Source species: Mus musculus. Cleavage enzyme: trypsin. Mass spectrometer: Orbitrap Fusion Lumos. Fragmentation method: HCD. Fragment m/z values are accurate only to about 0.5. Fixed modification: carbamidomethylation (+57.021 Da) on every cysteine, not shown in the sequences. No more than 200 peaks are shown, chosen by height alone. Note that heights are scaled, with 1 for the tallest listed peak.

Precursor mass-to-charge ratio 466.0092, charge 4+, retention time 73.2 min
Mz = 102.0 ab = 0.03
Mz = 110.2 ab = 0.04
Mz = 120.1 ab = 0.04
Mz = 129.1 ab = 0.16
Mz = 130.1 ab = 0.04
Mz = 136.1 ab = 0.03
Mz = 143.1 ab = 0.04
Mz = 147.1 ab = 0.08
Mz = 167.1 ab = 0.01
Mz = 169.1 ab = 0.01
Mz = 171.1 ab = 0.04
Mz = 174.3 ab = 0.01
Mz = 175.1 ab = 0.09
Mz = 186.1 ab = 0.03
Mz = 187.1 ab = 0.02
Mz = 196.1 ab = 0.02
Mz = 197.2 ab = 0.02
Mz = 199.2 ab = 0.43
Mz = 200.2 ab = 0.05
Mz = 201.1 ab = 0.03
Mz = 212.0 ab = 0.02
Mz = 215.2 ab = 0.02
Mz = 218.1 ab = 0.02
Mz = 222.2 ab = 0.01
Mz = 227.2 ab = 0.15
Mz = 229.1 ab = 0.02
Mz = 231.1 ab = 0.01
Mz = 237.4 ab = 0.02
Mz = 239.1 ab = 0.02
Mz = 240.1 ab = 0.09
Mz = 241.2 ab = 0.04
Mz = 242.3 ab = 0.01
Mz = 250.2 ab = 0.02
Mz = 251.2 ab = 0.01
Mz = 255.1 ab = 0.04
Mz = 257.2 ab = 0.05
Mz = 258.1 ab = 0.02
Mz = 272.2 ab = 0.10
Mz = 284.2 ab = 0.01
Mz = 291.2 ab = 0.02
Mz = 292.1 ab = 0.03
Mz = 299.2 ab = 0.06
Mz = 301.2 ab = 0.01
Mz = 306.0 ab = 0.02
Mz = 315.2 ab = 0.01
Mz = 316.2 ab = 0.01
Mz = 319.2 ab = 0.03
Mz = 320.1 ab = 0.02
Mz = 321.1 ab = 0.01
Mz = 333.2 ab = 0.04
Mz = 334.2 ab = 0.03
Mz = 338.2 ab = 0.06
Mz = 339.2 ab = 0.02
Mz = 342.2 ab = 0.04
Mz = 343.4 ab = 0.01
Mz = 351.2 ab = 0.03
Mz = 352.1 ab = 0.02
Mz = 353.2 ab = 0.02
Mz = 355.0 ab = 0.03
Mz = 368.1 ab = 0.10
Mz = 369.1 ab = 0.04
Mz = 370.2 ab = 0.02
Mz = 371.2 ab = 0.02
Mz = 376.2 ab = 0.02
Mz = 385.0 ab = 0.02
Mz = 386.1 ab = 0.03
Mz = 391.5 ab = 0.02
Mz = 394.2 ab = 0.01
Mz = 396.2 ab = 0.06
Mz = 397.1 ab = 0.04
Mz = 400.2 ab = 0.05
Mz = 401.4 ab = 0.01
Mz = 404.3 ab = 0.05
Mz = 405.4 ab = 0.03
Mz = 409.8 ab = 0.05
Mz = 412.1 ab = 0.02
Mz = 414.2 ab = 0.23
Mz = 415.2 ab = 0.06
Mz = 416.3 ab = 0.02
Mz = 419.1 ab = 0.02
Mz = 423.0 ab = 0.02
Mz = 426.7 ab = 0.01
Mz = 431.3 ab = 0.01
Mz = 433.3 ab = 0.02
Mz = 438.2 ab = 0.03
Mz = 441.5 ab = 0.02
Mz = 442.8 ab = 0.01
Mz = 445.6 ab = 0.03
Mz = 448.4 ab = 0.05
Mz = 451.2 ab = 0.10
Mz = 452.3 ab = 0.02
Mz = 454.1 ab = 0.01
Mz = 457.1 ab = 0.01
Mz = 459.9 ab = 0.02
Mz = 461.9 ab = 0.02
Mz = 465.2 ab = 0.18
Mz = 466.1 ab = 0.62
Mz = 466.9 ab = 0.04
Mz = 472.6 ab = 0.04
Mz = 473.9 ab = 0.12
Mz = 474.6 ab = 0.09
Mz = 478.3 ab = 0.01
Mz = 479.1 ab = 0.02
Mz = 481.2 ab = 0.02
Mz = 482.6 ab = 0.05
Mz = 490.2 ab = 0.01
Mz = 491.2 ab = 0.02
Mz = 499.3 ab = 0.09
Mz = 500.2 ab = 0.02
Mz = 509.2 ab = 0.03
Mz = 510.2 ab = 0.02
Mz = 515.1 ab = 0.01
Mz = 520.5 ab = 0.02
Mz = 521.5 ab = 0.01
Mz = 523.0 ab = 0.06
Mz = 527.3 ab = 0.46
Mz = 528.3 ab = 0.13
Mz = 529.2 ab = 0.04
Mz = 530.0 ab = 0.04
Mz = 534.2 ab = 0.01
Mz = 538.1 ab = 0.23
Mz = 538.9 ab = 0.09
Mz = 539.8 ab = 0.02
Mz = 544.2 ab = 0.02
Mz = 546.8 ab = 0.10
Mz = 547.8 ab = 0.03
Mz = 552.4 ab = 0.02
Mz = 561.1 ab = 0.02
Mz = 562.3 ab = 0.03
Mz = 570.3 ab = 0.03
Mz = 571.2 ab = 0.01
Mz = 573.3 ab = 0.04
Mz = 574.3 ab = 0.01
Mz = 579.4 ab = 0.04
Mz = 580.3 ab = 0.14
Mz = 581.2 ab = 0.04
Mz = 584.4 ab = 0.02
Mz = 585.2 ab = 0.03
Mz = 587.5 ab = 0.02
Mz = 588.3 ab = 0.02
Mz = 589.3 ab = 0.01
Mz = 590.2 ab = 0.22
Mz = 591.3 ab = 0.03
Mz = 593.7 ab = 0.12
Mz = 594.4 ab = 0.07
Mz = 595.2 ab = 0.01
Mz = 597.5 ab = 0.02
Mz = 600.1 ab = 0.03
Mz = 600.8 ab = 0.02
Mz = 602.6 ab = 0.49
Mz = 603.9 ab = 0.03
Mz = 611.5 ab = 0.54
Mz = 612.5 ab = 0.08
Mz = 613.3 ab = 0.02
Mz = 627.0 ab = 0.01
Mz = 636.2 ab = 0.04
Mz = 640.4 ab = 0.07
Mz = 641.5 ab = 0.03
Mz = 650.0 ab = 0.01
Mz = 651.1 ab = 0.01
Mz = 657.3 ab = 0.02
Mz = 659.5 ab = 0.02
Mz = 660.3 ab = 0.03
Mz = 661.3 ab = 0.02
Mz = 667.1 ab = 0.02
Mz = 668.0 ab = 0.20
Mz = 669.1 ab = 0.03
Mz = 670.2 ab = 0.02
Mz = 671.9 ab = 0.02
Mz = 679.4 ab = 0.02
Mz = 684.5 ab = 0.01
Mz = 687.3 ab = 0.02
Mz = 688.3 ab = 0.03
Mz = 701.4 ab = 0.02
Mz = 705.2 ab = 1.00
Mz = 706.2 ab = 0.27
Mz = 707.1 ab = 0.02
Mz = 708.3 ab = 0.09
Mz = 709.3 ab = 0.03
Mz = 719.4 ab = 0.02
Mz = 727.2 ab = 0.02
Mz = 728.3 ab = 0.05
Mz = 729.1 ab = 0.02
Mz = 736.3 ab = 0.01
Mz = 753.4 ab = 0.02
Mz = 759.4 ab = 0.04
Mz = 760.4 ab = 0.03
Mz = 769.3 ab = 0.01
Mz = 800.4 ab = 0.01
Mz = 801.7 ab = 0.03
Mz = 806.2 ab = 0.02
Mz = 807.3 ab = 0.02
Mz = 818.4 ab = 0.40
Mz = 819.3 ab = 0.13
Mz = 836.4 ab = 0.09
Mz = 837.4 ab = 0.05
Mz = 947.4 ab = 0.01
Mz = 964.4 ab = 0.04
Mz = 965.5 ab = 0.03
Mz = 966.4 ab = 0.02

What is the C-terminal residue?
R (arginine).

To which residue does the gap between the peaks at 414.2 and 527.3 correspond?
Gap of 113.1 observed, consistent with residue mass 113.1 for leucine or isoleucine (L/I).

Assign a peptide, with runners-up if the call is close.
* KGLDIIEQQQKELYR (confident)

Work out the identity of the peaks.
175.1 y(1), 338.2 y(2), 451.2 y(3), 580.3 y(4), 708.3 y(5), 836.4 y(6), 964.4 y(7), 546.8 y(8)^2, 611.5 y(9)^2, 668.0 y(10)^2, 186.1 b(2), 299.2 b(3), 414.2 b(4), 527.3 b(5), 640.4 b(6), 818.4 y(6)-H2O, 473.9 y(7)-H2O^2, 499.3 a(5), 136.1 Y immonium, 415.2 b(4)+i, 452.3 y(3)+i, 528.3 b(5)+i, 581.2 y(4)+i, 709.3 y(5)+i, 819.3 y(6)-H2O+i, 837.4 y(6)+i, 965.5 y(7)+i

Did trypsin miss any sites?
Yes, 2: after K1 and K11.

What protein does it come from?
SPOC domain-containing protein 1 (Spocd1, B1ASB6), residues 517 to 531.